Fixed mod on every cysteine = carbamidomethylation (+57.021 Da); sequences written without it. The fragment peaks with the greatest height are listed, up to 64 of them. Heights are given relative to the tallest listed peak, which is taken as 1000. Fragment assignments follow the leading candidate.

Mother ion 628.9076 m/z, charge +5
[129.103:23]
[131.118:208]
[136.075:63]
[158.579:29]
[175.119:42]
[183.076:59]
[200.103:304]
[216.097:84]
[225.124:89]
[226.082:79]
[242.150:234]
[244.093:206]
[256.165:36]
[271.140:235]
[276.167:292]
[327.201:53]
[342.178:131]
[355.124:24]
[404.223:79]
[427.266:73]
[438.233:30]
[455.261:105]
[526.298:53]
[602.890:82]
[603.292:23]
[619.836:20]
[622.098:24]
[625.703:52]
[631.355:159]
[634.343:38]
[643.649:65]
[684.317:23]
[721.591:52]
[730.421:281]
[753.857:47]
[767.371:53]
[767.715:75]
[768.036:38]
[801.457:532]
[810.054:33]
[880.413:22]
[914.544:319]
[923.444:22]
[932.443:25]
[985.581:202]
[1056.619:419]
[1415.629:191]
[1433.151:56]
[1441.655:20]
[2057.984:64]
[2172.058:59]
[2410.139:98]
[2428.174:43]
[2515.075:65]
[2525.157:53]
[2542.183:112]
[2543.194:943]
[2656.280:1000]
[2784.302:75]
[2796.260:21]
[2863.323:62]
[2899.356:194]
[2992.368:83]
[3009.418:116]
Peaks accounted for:
m/z 175.119: y1
m/z 216.097: internal NE-CO
m/z 225.124: b2-NH3
m/z 226.082: internal NE-H2O
m/z 242.150: b2
m/z 244.093: internal NE
m/z 276.167: y2
m/z 643.649: y16 3+
m/z 767.371: y19 3+
m/z 810.054: y20 3+
m/z 880.413: b15-H2O 2+
m/z 1441.655: y24-NH3 2+
m/z 2057.984: y17
m/z 2410.139: y20-H2O
m/z 2428.174: y20
m/z 2525.157: y21-H2O
m/z 2543.194: y21
m/z 2656.280: y22
m/z 2899.356: y24
m/z 3009.418: y25-H2O
Suggested sequence: LQNEIDQELEHNNSLVREEKETTDTR, probability 90%
Modified residues: none
Formula: C128H210N40O52
Protein match: PDZ domain-containing protein 8 (PDZD8, Q8NEN9)
Organism: Homo sapiens
Residues the ladder does not order: L1-Q2, N3-E4, E8-L9, H11-D24

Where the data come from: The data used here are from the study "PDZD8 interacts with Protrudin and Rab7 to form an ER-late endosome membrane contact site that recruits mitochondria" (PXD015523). Material from Homo sapiens was analysed. Conditions of this sample: strain: HCT116; material: cells; treatment: DSP crosslinking; extract: immunoprecipitation, on-bead tryptic digest. Protease used: trypsin. The instrument used was Q Exactive Plus. Multiply charged fragments may be listed at their singly charged m/z, since the data were charge-deconvoluted.